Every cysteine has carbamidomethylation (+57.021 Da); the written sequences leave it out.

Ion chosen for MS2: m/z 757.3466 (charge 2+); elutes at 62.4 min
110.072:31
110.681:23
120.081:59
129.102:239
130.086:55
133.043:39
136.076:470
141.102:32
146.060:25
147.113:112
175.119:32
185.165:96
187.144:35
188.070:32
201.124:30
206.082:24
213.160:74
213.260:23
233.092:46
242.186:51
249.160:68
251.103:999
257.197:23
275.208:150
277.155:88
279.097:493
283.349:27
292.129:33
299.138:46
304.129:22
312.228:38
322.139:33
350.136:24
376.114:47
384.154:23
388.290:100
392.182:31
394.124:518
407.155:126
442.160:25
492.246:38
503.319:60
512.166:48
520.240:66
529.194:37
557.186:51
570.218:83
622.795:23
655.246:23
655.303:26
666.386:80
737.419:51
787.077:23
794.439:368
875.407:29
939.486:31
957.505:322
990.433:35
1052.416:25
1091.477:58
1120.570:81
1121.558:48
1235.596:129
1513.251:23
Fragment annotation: y1 147.113; y2 275.208; y3 388.290; y4 503.319; y5 666.386; y6 737.419; y7 794.439; y8 957.505; y9 1120.570; y10 1235.596; b2 279.097; b3 394.124; b4 557.186; y1-18 129.102; y1-17 130.086; y2-18 257.197; y8-18 939.486; b3-18 376.114; a2 251.103; a4 529.194; int(IK) 242.186; int(YGA) 292.129; int(AYD) 350.136; int(YYG) 384.154; int(YDI) 392.182; int(GAYD) 407.155; int(YDY) 442.160; imm(Y) 136.076
Best match: DYDYYGAYDIKK
How sure: 99%
Other contenders: none close
Formula: C71H96N14O23
Calculated mass: 1512.6773 Da
Mass error: +0.9 ppm
Protein match: Sarcosine dehydrogenase, mitochondrial (sardh, A0A8C4NZ72)
Order not shown by the fragments: D1-Y2

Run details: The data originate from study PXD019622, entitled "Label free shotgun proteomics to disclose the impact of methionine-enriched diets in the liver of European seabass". The biological source of the sample is Dicentrarchus labrax. The sample: material: liver; time: 85 days of feeding. Proteolysis: trypsin. Source instrument: Q Exactive.